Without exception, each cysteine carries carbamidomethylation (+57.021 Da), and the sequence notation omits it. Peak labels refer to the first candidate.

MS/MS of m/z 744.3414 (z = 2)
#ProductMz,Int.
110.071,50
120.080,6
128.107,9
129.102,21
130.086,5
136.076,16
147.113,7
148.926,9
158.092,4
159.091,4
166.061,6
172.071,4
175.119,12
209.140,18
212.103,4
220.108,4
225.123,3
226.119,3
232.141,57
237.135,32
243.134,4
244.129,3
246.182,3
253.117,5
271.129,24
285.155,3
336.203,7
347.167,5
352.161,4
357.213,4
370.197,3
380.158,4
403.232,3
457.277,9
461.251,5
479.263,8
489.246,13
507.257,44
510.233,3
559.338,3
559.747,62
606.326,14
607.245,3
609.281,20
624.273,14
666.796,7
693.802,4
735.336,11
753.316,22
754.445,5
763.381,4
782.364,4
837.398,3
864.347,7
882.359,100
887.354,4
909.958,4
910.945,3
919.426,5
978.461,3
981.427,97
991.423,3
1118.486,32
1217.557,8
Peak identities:
175.119 y1
232.141 y2
347.167 y3
510.233 y4
624.273 y5
753.316 y6
882.359 y7
981.427 y8
1118.486 y9
559.747 y9²⁺
1217.557 y10
609.281 y10²⁺
666.796 y11²⁺
271.129 b2
370.197 b3
507.257 b4
606.326 b5
978.461 b8
158.092 y1-NH3
607.245 y5-NH3
864.347 y7-H2O
253.117 b2-H2O
489.246 b4-H2O
128.107 a1
243.134 a2
479.263 a4
735.336 p-H2O²⁺
209.140 internal VH-CO
237.135 internal VH
336.203 internal VHV
352.161 internal DVH
110.071 imm. H
136.076 imm. Y
Sequences that fit:
1. (+42.01)-LDVHVEENYDGR - 85%
Mods: acetylation on the N-terminus; Formula: C63H94N18O24; Explained intensity: 83%; Cleavages seen: 11 of 11; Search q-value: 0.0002; Order not shown by the fragments: none

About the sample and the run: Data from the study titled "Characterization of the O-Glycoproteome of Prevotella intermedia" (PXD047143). The sample under study is from Prevotella intermedia ATCC 25611 = DSM 20706. Recorded for this sample: strain: ATCC 25611. Enzyme: trypsin. Data acquired on Orbitrap Fusion Lumos.